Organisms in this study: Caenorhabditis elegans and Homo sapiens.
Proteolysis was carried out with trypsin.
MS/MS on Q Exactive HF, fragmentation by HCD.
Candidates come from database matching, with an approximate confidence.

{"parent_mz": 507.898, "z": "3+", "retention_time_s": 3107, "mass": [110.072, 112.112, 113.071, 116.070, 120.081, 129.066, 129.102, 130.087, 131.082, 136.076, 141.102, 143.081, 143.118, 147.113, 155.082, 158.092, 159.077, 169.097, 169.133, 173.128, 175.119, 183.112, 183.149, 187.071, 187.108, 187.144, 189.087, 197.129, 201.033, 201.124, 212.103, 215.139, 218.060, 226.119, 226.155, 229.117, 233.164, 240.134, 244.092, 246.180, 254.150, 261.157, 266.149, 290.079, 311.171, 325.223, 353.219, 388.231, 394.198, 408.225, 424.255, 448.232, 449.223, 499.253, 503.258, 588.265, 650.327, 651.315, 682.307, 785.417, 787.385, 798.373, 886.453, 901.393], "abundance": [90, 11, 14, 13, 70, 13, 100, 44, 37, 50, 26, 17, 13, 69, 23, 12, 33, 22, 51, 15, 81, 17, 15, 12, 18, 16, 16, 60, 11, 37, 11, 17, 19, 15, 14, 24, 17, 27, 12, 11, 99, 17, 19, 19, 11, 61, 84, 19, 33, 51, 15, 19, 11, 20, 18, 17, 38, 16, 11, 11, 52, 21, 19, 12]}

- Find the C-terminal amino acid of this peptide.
  Arginine, written R.

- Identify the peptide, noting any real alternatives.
  ASSTC(cam)Q(deam)VHFDNVR 98%

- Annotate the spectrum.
  110.072,Imm-H
175.119,y1
120.081,Imm-F
787.385,y6
650.327,y5
131.082,a2
159.077,b2
394.198,y6^2+
886.453,y7
388.231,y3
503.258,y4
588.265,y9^2+
158.092,y1-NH3
682.307,y11^2+

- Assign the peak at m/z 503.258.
  Assignment for m/z 503.258: y4, i.e. the last 4 residues (DNVR), charge 1+.

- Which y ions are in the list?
  y1, y3, y4, y5, y6, y7, y9 and y11.

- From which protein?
  Short/branched chain specific acyl-CoA dehydrogenase, mitochondrial (acdh-1, H2KZG6, Caenorhabditis elegans), residues 248 to 260.